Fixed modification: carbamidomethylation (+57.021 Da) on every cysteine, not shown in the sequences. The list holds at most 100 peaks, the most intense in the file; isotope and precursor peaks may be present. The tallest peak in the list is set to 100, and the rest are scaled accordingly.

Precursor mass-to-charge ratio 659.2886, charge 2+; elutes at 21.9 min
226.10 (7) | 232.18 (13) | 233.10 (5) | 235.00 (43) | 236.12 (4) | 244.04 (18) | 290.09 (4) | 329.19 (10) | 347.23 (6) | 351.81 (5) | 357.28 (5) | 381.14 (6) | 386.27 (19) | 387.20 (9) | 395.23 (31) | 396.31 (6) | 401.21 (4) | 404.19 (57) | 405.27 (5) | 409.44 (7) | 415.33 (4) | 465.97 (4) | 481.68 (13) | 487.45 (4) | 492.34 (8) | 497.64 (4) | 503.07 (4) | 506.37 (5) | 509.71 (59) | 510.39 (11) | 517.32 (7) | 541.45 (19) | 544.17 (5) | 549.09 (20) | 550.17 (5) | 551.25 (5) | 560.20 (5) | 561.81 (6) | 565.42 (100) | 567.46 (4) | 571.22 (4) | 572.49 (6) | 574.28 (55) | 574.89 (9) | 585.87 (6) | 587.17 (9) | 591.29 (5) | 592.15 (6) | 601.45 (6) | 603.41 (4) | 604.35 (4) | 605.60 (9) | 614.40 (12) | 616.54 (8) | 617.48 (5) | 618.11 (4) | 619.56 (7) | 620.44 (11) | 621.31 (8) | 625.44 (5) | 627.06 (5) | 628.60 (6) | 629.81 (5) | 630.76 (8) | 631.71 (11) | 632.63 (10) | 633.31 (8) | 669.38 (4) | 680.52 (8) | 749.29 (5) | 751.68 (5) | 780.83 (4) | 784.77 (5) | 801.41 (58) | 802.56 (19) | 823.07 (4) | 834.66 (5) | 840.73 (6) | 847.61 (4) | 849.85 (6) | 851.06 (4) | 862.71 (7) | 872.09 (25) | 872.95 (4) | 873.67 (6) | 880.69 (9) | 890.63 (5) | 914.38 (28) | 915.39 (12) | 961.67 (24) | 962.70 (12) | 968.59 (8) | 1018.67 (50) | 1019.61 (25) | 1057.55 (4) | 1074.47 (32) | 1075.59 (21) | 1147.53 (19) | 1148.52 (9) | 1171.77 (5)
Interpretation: GLEGCYPHCPK 0.99
PTMs: only the fixed ones; Chemical formula: C56H84N16O17S2; Calculated monoisotopic mass: 1316.5642 Da; Precursor mass error: -1.2 ppm; Matched intensity: 54%; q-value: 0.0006; Protein: VWFD domain-containing protein (MUC5ACL, A0A8V0ZTK4); Measured neutral mass: 1316.563 Da
Matched peaks: 244.04 -> y2, 404.19 -> y3, 541.45 -> y4, 801.41 -> y6, 961.67 -> y7, 1018.67 -> y8, 509.71 -> y8++, 1147.53 -> y9, 574.28 -> y9++, 357.28 -> b4, 517.32 -> b5, 680.52 -> b6, 914.38 -> b8, 1074.47 -> b9, 386.27 -> y3-H2O, 565.42 -> y9-H2O++, 329.19 -> a4, 405.27 -> y3 M+1, 802.56 -> y6 M+1, 915.39 -> b8 M+1, 962.70 -> y7 M+1, 1019.61 -> y8 M+1, 1075.59 -> b9 M+1, 1148.52 -> y9 M+1

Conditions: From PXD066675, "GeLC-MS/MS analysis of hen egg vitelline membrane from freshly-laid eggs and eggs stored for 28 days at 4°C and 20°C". The sample was obtained from Gallus gallus. Sample conditions: strain: Lohmann Tradition laying hens; material: egg vitelline membrane; time: 28 days storage; treatment: storage at 4 °C. The sample was digested using trypsin. Instrument: LTQ Orbitrap Velos. Expect fragment mass errors of up to 0.5 m/z.